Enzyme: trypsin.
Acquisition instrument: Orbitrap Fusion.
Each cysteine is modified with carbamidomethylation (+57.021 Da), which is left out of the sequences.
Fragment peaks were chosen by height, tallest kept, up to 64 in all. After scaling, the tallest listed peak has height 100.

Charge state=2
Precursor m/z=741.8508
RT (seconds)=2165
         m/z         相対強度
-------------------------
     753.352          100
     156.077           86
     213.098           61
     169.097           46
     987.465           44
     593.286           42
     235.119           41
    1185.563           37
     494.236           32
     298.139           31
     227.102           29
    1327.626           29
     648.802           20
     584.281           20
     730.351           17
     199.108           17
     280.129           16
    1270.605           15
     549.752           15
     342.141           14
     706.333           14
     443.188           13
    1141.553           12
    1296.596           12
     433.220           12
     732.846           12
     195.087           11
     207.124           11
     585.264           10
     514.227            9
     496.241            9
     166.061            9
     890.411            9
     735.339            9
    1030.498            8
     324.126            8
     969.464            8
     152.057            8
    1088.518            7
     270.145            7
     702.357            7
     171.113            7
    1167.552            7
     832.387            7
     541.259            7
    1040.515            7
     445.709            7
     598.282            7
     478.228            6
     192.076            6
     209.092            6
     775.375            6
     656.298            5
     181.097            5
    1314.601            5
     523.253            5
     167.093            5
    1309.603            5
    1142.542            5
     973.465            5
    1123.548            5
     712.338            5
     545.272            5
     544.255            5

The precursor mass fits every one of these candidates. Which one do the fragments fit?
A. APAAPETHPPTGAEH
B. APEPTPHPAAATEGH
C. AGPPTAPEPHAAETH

APEPTPHPAAATEGH, choice B.

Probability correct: 99%
Peak identities:
y8 753.352
y1 156.077
y2 213.098
b2 169.097
y10 987.465
int(PH) 235.119
y12 1185.563
y10²⁺ 494.236
b3 298.139
int(PE) 227.102
b14 1327.626
y13-H2O²⁺ 648.802
y12-H2O²⁺ 584.281
b7 730.351
int(PT) 199.108
b3-H2O 280.129
b13 1270.605
y3 342.141
y14²⁺ 706.333
y4 443.188
b12 1141.553
y13-H2O 1296.596
int(PTPH) 433.220
prec-H2O²⁺ 732.846
y2-H2O 195.087
int(PH-CO) 207.124
y6 585.264
y5 514.227
b5 496.241
y9 890.411
y8-H2O 735.339
y11 1088.518
a3 270.145
a7 702.357
int(PT-CO) 171.113
y12-H2O 1167.552
int(PAAATE) 541.259
b11 1040.515
y9²⁺ 445.709
b5-H2O 478.228
int(PE-H2O) 209.092
y7 656.298
int(PT-H2O) 181.097
y13 1314.601
b12-H2O 1123.548
b7-H2O 712.338